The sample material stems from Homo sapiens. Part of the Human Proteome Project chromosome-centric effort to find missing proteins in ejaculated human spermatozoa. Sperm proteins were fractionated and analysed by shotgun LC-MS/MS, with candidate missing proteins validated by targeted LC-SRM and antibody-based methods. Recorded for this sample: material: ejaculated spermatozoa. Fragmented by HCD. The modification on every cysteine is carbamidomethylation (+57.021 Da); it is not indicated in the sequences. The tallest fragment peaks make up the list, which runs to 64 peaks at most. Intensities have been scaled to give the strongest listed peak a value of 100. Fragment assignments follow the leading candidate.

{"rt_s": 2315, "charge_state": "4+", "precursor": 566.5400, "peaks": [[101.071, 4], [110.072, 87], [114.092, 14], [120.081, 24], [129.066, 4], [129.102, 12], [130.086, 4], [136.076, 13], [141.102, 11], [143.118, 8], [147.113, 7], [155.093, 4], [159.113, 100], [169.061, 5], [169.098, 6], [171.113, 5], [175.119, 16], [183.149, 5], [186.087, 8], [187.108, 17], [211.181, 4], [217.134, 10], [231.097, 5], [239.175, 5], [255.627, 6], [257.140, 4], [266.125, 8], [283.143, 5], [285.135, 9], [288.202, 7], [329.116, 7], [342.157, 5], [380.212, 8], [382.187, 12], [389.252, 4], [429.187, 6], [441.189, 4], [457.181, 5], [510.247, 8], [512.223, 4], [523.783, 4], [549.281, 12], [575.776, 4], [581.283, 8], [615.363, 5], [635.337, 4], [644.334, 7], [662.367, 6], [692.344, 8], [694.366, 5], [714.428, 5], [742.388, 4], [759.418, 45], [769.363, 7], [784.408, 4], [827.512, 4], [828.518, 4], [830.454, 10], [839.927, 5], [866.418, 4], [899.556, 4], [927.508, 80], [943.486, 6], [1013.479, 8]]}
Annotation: {"175.119": "y1 +R", "288.202": "y2 +I", "389.252": "y3 +T", "549.281": "y4 +C", "662.367": "y5 +L", "759.418": "y6 +P", "380.212": "y6 2+", "830.454": "y7 +A", "927.508": "y8 +P", "692.344": "y12 2+", "784.408": "y14 2+ +AL", "187.108": "b2 +SV", "742.388": "y6-NH3", "523.783": "y9-H2O 2+", "839.927": "y15-NH3 2+", "169.098": "b2-H2O", "159.113": "a2", "257.140": "FH-CO internal", "266.125": "HQ internal", "285.135": "FH internal", "342.157": "GFH internal", "382.187": "PFH internal", "457.181": "N[Deamidated]GFH internal", "510.247": "PFHQ internal", "581.283": "PFHQA internal", "694.366": "PFHQAL internal", "101.071": "Imm-Q", "110.072": "Imm-H", "120.081": "Imm-F"}
Top candidate: SVPFHQALN[Deamidated]GFHPAPLCTIR
Probability: 0.98
Lower-ranked matches: none close
Calculated mass: 2262.1368 Da; Precursor error: -2.6 ppm; Share of listed intensity explained: 70%; Bond coverage: 11 of 19; Organism: Homo sapiens; Measured neutral mass: 2262.131 Da